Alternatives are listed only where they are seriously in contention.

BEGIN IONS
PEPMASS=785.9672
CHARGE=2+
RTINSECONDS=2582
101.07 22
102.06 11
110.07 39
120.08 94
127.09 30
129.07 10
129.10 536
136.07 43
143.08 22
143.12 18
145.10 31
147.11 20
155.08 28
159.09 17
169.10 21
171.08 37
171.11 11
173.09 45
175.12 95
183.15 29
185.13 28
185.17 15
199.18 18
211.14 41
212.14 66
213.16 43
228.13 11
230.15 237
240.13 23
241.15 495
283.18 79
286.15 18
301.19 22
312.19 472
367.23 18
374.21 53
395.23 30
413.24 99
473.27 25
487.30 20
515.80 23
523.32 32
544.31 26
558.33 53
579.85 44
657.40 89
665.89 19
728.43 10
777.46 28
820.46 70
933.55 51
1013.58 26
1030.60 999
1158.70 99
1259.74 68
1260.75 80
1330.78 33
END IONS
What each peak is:
y1: 175.12
y4: 487.30
y5: 558.33
y6: 657.40
y7: 820.46
y8: 933.55
y9: 1030.60
y9++: 515.80
y10: 1158.70
y10++: 579.85
y11: 1259.74
b3: 312.19
b4: 413.24
y2-NH3: 286.15
y9-NH3: 1013.58
b4-H2O: 395.23
b5-H2O: 523.32
b7-H2O++: 367.23
internal VA-CO: 143.12
internal VA: 171.11
internal PL-CO: 183.15
internal AL: 185.13
internal PL: 211.14
internal TK-H2O: 212.14
internal TK: 230.15
internal PLY: 374.21
internal PLYV: 473.27
internal PLYVA: 544.31
immonium Q: 101.07
immonium Y: 136.07
y11 isotope: 1260.75
Potential peptides:
* (+42.01)-IVGTKPLYVALAQR, 99%
PTMs: acetylation on the N-terminus; Organism: Homo sapiens; Precursor neutral mass: 1569.920 Da; Stretches of unproven order: I1-G3, L11-Q13

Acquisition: Source organism: Homo sapiens. Fragmentation technique: HCD.